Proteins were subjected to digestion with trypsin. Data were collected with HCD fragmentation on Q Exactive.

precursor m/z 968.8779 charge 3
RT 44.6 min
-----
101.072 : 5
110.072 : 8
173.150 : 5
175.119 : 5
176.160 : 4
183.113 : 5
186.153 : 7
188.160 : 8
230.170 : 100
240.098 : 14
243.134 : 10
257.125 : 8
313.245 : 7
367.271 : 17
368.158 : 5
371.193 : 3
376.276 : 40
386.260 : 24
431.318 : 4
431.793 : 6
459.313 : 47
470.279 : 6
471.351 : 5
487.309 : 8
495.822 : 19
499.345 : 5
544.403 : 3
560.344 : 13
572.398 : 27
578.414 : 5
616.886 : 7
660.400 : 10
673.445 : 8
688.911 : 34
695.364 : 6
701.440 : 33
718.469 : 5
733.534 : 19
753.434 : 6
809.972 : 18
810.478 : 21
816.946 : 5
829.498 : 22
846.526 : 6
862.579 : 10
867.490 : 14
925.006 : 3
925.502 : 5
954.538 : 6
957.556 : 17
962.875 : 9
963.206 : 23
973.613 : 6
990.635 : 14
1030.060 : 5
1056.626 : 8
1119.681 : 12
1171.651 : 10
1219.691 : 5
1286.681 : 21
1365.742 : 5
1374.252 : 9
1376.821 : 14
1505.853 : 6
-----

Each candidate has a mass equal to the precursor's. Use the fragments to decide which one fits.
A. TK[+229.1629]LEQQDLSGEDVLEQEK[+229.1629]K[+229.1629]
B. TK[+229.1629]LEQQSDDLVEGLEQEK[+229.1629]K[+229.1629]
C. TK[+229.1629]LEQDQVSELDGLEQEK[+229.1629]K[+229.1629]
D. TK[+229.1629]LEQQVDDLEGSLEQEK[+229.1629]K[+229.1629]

Option D: TK[+229.1629]LEQQVDDLEGSLEQEK[+229.1629]K[+229.1629].

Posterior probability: 99%
Matched peaks:
- imm. Q, 101.07
- tag ion, 230.17
- int LE, 243.13
- int QQ, 257.13
- y2²⁺, 367.27
- int LEQ, 371.19
- y1, 376.28
- a2, 431.32
- y3²⁺, 431.79
- b2, 459.31
- b6-H2O²⁺, 470.28
- int K[+229.1629]L, 471.35
- y4-NH3²⁺, 487.31
- y4²⁺, 495.82
- a3, 544.40
- y5²⁺, 560.34
- b3, 572.40
- y6²⁺, 616.89
- y7²⁺, 660.40
- a4, 673.45
- y8²⁺, 688.91
- b4, 701.44
- y2, 733.53
- y9²⁺, 753.43
- y10²⁺, 809.97
- y10²⁺+i, 810.48
- b5, 829.50
- y3, 862.58
- y11²⁺, 867.49
- y12²⁺, 925.01
- y12²⁺+i, 925.50
- b6, 957.56
- prec-H2O³⁺, 962.88
- prec-NH3³⁺, 963.21
- y4-NH3, 973.61
- y4, 990.64
- y14-NH3²⁺, 1030.06
- b7, 1056.63
- y5, 1119.68
- b8, 1171.65
- b9, 1286.68
- y8, 1376.82
- y9, 1505.85